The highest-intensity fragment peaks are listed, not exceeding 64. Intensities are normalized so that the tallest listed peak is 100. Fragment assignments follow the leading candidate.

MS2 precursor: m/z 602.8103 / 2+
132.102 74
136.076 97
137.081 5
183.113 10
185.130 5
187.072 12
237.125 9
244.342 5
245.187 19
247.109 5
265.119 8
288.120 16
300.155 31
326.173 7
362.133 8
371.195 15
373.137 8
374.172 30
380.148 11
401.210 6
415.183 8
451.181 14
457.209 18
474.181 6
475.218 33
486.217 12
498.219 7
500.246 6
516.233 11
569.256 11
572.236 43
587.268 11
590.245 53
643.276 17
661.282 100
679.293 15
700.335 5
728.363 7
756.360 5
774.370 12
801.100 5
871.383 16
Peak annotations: 132.102 y1, 245.187 y2, 374.172 b3, 475.218 b4, 590.245 b5, 661.282 b6, 774.370 b7, 457.209 b4-H2O, 572.236 b5-H2O, 643.276 b6-H2O, 756.360 b7-H2O, 871.383 b8-H2O, 183.113 a2, 185.130 int AI, 187.072 int DA, 237.125 int YT-CO, 247.109 int YT-H2O, 265.119 int YT, 288.120 int TDA, 300.155 int DAI, 362.133 int YTD-H2O, 371.195 int AIDA, 380.148 int YTD, 415.183 int DAID, 451.181 int YTDA, 136.076 imm Y, 137.081 imm Y isotope
Ranked matches:
#1 (pyro)-QVYTDAIDALL 99%
Calculated monoisotopic mass: 1203.6023 Da | Precursor error: +3.1 ppm | Share of listed intensity explained: 85% | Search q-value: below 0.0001 | Organism: Cellulophaga lytica

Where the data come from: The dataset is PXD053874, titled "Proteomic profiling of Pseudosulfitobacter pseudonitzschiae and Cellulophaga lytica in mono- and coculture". The study covers Cellulophaga lytica and Pseudosulfitobacter pseudonitzschiae. Sample details: material: cells from agar colonies; medium: RMAR agar (1.2% agar). The proteins underwent trypsin digestion. Mass spectrometer: Orbitrap Exploris 480. Fragmentation method: HCD.